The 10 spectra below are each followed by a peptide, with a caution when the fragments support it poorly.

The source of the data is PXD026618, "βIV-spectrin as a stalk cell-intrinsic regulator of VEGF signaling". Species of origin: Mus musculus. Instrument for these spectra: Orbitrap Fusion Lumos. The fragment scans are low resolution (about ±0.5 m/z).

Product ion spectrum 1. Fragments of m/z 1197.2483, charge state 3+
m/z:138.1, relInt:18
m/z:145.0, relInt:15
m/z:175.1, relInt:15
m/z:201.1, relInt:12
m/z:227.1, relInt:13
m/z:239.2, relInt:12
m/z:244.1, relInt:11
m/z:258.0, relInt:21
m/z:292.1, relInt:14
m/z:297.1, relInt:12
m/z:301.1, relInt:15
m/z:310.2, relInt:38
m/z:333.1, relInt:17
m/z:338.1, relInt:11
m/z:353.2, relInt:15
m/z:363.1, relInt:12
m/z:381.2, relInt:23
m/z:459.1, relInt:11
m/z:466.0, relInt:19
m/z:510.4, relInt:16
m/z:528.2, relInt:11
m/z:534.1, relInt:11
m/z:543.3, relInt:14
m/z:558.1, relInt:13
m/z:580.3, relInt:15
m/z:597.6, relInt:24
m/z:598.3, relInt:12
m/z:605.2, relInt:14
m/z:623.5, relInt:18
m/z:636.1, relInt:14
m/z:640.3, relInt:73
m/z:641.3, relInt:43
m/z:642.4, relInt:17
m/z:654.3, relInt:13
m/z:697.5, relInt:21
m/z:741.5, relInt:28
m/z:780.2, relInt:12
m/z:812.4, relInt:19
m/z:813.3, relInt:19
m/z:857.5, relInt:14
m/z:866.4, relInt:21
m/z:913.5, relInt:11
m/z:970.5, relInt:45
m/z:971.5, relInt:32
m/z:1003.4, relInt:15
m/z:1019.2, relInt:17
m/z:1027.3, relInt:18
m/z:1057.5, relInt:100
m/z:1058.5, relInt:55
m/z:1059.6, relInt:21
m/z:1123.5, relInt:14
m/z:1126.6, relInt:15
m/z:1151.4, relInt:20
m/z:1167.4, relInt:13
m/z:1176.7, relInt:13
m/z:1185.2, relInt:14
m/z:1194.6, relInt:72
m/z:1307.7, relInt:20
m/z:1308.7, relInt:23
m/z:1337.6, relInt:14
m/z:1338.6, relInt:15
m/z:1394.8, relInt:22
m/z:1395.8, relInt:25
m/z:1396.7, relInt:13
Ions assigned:
ion	m/z
y(11)	1057.5
y(6)	640.3
y(12)	1194.6
y(11) 13C	1058.5
y(10)	970.5
b(3)	310.2
y(10) 13C	971.5
y(7)	741.5
y(27)^2	1395.8
b(4)	381.2
y(14)	1394.8
b(12)	1151.4
y(13)	1307.7
y(24)^3	813.3
y(8)	812.4
y(3)	333.1
y(1)	175.1
a(4)	353.2
b(3)-H2O	292.1
b(14)	1337.6
y(5)	543.3
b(7) or y(13)^2	654.3
b(4)-H2O	363.1
b(9)-H2O	780.2
y(9)	913.5
Top hit: [Gln->pyro-Glu]-QPTAEGSGSDTHSVESLTAQNLSLHSGTATPPLTGR with an M+2 precursor
Match probability: 0.95
Residues whose order the peaks leave open: Q1-T3, E5-S9, D10-H12, S13-V14, E15-L22, P32-L33, T34-G35

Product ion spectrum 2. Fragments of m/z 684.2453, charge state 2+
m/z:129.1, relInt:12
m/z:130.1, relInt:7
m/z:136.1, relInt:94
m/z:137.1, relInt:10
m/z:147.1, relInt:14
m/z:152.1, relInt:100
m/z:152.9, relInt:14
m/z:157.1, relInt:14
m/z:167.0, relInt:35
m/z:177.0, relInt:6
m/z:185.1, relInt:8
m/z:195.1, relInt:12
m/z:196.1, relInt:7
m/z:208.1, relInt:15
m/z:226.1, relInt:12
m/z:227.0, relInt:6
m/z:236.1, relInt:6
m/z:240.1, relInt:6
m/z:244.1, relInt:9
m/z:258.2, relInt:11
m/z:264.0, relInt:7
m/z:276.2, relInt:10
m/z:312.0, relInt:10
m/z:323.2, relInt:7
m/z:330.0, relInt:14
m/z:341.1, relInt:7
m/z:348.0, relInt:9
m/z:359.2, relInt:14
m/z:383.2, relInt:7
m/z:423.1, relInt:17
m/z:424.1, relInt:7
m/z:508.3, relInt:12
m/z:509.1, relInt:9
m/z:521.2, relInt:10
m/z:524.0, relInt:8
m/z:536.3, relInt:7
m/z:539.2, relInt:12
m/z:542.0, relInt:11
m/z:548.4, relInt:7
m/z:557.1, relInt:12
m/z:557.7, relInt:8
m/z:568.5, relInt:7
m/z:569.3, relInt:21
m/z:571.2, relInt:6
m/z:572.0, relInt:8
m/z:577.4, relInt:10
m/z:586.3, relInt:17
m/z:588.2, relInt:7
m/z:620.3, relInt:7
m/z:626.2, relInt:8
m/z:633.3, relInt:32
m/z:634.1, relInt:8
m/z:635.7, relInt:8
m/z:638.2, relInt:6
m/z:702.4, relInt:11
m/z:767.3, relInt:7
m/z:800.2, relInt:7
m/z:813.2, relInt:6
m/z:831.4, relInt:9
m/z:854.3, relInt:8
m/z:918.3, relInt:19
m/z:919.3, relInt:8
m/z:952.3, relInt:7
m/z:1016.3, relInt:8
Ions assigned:
ion	m/z
y(5)	633.3
y(8)-H3PO4	918.3
y(3)	423.1
y(1)	147.1
b(2)-H3PO4	157.1
y(1)-H2O	129.1
y(6)-H3PO4	702.4
y(2)-H2O	258.2
y(2)	276.2
y(7)-H3PO4	831.4
y(5) 13C	634.1
y(8)	1016.3
y(8)-H3PO4 13C	919.3
y(4)	536.3
y(6)	800.2
y(3) 13C	424.1
b(4)-H3PO4	341.1
Top hit: SS[Phospho]PSES[Phospho]PLM[Oxidation]EK
Match probability: 0.80
Competing matches: S[Phospho]SPSES[Phospho]PLM[Oxidation]EK (confidence 0.15)
The doubt is over which residue is modified.

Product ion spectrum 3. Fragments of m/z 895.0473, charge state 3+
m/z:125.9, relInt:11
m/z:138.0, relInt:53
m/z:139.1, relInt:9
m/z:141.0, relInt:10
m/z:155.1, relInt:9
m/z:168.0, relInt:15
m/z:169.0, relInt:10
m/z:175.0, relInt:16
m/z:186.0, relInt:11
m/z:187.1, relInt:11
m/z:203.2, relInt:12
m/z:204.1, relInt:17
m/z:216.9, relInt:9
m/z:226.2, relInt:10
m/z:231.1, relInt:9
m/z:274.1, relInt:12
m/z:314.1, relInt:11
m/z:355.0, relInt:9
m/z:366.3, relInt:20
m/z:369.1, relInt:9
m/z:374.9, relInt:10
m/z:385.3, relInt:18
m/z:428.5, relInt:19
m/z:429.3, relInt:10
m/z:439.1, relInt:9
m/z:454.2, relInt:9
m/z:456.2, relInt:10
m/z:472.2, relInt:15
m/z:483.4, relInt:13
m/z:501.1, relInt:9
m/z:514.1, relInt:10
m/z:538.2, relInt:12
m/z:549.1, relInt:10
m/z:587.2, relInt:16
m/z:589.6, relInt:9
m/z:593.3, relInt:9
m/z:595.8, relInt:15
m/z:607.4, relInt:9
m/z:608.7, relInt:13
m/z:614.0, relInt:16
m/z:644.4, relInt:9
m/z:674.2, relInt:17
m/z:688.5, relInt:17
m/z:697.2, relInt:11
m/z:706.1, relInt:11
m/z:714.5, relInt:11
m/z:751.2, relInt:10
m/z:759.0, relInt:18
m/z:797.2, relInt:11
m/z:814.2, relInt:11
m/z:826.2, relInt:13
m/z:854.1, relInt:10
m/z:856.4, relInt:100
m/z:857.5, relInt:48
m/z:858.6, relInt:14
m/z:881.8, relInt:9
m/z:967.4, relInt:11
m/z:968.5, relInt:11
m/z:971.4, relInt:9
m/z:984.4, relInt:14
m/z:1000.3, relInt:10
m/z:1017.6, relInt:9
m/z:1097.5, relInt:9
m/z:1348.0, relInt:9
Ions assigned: no assignments
Top hit: no peptide assigned

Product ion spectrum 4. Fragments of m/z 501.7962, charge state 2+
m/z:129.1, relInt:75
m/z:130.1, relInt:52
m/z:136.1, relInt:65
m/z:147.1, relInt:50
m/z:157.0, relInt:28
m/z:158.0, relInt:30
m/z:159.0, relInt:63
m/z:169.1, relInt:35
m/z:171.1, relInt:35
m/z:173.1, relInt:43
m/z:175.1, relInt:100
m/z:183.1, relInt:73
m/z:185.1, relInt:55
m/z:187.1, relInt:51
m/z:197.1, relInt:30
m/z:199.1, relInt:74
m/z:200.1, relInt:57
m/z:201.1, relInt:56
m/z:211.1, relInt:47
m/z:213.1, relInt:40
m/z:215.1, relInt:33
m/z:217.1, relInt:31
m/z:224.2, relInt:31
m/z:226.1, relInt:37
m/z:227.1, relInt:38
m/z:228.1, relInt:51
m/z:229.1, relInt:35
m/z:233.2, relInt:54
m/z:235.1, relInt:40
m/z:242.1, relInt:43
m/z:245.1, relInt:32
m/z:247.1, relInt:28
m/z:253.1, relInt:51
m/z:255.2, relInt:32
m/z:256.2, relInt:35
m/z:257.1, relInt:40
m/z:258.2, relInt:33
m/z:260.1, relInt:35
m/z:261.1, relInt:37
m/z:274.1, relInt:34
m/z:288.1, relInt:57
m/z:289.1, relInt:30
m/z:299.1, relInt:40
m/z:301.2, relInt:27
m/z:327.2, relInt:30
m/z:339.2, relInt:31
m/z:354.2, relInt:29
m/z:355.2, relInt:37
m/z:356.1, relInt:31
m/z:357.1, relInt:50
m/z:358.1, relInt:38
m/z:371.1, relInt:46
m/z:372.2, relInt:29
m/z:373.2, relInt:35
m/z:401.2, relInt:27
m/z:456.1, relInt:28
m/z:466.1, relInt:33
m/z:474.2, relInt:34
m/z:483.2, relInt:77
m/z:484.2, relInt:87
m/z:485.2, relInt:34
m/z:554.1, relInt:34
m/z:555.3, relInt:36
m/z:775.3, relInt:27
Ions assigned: no assignments
Top hit: unassigned

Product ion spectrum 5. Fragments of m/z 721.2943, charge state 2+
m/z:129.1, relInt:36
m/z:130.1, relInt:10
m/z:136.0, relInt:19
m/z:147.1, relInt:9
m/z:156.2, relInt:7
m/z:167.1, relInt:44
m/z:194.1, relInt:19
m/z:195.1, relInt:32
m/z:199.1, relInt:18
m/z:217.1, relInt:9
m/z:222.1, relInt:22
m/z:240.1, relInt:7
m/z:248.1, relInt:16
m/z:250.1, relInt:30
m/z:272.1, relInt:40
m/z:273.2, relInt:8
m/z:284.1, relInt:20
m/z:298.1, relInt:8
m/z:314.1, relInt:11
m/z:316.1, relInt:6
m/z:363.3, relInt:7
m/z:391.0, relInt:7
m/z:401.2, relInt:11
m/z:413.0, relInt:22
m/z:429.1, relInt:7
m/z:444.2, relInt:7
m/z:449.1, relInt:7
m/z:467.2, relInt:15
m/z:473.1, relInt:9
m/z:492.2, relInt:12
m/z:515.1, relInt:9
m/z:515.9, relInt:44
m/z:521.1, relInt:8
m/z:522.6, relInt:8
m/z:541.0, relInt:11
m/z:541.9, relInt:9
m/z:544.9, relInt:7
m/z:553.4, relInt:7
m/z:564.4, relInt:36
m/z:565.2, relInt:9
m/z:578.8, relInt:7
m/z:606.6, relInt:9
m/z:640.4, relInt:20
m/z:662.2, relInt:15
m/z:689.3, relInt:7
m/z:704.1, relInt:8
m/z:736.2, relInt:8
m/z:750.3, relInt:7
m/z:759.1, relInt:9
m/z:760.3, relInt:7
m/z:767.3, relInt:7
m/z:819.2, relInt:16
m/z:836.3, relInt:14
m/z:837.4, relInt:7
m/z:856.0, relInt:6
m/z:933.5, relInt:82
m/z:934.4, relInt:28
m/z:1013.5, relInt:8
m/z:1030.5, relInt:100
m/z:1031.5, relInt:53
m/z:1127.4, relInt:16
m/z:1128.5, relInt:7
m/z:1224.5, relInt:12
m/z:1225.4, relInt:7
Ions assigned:
ion	m/z
y(9)	1030.5
y(8)	933.5
y(9) 13C	1031.5
y(9)^2	515.9
y(2)	272.1
y(10)^2	564.4
y(8) 13C	934.4
y(10)	1127.4
y(8)^2	467.2
y(5)	662.2
y(7)	836.3
y(3)	401.2
b(3)-H3PO4	314.1
b(2)-H3PO4	217.1
y(4)	515.1
y(9)-NH3	1013.5
y(7) 13C	837.4
y(10) 13C	1128.5
Top hit: M[Oxidation]S[Phospho]PPPSSFNEPR
Match probability: 0.99
Residues whose order the peaks leave open: M1-S2, P11-R12

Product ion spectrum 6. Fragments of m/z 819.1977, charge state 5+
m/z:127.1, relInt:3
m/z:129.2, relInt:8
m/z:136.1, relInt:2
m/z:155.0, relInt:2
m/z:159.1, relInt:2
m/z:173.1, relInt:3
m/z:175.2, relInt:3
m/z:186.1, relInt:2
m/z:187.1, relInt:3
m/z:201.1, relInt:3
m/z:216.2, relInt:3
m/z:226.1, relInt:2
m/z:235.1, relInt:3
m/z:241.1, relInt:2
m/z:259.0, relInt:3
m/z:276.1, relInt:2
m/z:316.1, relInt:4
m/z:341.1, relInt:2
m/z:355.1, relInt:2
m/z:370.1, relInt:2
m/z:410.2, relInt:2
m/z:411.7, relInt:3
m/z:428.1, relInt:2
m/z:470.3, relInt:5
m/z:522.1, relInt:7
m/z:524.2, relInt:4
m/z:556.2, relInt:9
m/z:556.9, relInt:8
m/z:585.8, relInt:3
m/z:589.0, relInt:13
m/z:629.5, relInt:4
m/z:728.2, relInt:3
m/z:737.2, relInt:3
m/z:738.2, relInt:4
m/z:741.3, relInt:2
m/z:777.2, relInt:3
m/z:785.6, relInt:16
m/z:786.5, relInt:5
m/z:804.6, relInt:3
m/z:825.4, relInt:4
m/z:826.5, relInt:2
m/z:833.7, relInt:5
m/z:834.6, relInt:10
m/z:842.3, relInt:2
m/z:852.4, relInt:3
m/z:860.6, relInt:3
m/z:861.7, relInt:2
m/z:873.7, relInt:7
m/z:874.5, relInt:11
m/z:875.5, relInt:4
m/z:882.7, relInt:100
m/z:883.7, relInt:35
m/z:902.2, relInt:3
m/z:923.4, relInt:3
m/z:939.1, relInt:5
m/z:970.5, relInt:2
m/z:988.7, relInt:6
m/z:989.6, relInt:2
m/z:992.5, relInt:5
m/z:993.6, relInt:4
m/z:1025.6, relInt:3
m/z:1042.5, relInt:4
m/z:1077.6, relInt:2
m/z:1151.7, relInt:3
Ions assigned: no assignments
Top hit: unknown

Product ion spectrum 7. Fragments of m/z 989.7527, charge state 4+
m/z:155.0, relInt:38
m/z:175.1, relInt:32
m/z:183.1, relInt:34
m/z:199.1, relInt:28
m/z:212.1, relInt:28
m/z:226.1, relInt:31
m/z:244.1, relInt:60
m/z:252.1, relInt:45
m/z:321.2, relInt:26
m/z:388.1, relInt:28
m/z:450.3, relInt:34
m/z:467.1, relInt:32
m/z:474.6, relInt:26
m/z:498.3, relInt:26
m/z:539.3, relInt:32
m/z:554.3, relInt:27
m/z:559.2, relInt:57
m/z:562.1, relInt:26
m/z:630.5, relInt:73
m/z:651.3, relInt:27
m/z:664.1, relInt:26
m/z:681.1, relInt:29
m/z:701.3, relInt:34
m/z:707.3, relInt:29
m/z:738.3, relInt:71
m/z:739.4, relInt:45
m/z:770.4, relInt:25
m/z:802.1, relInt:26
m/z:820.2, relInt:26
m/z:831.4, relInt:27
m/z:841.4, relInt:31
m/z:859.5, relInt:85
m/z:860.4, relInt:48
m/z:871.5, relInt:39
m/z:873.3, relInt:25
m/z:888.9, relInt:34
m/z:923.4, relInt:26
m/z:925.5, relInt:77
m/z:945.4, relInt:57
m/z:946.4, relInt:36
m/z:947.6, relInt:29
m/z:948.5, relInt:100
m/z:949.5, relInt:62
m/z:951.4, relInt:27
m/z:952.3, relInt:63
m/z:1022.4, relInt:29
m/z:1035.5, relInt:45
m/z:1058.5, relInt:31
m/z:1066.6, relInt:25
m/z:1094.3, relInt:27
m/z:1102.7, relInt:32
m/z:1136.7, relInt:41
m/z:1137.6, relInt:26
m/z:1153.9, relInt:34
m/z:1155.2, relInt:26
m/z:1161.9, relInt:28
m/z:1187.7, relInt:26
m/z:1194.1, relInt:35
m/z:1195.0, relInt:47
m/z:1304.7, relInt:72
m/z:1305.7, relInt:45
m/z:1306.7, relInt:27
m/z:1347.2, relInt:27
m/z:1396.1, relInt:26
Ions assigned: no assignments
Top hit: none found

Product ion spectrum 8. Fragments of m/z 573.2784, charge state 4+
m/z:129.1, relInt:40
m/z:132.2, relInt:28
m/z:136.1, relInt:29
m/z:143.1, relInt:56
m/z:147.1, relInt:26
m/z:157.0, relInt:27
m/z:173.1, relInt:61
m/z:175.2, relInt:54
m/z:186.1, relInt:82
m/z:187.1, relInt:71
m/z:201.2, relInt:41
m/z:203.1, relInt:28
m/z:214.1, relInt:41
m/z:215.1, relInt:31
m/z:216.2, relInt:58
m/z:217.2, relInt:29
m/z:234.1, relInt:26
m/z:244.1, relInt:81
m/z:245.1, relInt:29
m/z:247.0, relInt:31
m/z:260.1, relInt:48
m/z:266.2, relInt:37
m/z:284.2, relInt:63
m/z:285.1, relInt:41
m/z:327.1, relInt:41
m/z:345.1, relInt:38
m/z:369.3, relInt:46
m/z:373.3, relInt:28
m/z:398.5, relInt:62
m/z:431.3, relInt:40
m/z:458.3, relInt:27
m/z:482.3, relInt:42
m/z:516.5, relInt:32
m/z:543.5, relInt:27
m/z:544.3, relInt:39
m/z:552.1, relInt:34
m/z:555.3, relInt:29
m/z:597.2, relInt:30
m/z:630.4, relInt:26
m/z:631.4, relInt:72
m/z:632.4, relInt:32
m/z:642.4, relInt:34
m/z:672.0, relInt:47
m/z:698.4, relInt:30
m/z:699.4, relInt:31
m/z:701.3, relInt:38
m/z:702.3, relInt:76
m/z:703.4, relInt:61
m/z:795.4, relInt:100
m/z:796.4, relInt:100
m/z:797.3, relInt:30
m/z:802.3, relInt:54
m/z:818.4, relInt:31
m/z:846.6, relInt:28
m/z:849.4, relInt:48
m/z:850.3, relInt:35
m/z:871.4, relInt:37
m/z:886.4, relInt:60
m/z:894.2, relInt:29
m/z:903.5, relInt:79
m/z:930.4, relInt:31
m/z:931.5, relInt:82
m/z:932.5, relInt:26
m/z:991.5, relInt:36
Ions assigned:
ion	m/z
y(6)	702.3
y(5)	631.4
y(2)	284.2
a(2)	173.1
y(7)	849.4
y(11)^2 or b(12)^2	672.0
b(2)	201.2
y(1)-H2O	129.1
y(3)	431.3
y(4)	544.3
y(2)-H2O	266.2
y(5) 13C	632.4
y(15)-H2O^2	894.2
b(4)	373.3
b(10)^2	543.5
a(5)	458.3
y(1)	147.1
Top hit: ISDGINM[Oxidation]NSHQEVFASLFHK
Match probability: 0.99
Residues whose order the peaks leave open: I1-S2, D3-G4, I5-H10, Q11-V13

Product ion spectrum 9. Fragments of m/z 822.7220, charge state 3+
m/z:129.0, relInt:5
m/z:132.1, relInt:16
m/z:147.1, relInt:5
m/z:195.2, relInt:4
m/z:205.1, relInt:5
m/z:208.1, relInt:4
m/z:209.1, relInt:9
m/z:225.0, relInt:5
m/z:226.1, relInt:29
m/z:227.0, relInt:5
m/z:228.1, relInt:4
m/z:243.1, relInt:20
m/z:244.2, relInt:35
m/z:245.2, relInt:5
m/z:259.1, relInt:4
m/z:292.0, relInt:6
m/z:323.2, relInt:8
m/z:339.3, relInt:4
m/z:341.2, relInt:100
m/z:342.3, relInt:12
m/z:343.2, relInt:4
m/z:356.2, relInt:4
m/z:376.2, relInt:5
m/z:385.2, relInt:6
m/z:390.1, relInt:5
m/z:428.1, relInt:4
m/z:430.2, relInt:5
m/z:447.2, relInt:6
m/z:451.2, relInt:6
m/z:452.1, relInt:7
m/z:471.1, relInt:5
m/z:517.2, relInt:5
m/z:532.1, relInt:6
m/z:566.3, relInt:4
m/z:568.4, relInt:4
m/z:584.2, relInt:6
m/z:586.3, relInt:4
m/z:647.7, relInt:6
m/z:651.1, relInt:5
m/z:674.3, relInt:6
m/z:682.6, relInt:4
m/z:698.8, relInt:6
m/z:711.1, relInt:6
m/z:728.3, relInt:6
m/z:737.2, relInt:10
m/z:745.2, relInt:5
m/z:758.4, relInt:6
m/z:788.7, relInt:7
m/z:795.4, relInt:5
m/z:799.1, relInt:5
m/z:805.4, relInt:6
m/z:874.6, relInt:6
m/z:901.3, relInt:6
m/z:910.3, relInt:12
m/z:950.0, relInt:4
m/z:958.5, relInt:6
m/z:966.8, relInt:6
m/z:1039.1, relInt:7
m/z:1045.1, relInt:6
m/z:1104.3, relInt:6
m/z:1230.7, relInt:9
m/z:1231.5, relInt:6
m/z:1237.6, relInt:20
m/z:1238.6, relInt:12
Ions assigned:
ion	m/z
y(3)	341.2
y(2)	244.2
b(2)-NH3 or y(2)-H2O	226.1
y(11)	1237.6
b(2)	243.1
y(17)^2	910.3
y(11) 13C	1238.6
y(3)-H2O	323.2
y(14)^2	788.7
y(18)^2	966.8
y(16)^2	874.6
b(4)	447.2
b(5)-NH3	517.2
b(2)-H2O	225.0
y(1)	147.1
b(3)	390.1
b(4)-NH3	430.2
y(6)	682.6
y(5)	568.4
Top hit: NQM[Oxidation]GSLATANSHPTNNENVQPPK with an M+1 precursor
Match probability: 0.90
Residues whose order the peaks leave open: N1-Q2, T8-A9, N10-H12, P13-E17, V19-Q20

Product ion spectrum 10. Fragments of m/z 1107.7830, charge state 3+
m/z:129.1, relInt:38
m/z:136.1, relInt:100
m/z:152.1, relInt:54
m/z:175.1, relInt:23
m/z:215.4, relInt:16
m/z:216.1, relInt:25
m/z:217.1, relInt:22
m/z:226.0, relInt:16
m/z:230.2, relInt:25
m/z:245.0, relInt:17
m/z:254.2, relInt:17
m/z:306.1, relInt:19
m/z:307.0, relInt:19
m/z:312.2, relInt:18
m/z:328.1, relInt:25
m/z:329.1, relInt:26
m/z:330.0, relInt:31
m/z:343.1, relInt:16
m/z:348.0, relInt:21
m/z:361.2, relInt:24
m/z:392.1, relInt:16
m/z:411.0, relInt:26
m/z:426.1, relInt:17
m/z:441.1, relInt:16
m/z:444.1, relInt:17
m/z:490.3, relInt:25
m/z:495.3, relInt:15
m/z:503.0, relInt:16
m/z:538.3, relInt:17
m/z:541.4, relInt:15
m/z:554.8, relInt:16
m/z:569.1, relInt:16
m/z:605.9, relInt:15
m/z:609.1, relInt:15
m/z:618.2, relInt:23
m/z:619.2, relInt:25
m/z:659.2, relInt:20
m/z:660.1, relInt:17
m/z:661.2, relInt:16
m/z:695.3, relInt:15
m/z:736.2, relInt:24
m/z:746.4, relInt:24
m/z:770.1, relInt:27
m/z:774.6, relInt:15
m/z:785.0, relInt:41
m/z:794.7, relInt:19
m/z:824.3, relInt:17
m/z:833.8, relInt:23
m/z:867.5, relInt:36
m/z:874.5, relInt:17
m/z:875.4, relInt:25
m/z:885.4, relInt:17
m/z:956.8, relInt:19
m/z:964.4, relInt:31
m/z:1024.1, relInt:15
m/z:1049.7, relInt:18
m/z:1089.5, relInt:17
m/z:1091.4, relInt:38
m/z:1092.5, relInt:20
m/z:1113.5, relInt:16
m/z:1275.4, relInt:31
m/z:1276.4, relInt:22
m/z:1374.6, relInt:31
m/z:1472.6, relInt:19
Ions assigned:
ion	m/z
y(14)-H3PO4^2	785.0
y(9)	1091.4
b(8)-H2O	867.5
y(21)^2	1275.4
b(9)-H2O	964.4
y(12)-H3PO4	1374.6
y(7)	875.4
y(4)	490.3
b(2)	216.1
y(3)	361.2
y(6)	746.4
y(14)^2	833.8
y(5)	618.2
y(1)	175.1
y(9) 13C	1092.5
y(12)	1472.6
b(8)	885.4
y(3)-H2O	343.1
y(8)^2	503.0
Top hit: NTTKPETIPDM[Oxidation]EDS[Phospho]PPVS[Phospho]DSEEQQESVR
Match probability: 0.45
Competing matches: NTTKPET[Phospho]IPDM[Oxidation]EDSPPVS[Phospho]DSEEQQESVR (confidence 0.20); NTT[Phospho]KPETIPDM[Oxidation]EDSPPVS[Phospho]DSEEQQESVR (confidence 0.20)
The doubt is over which residue is modified.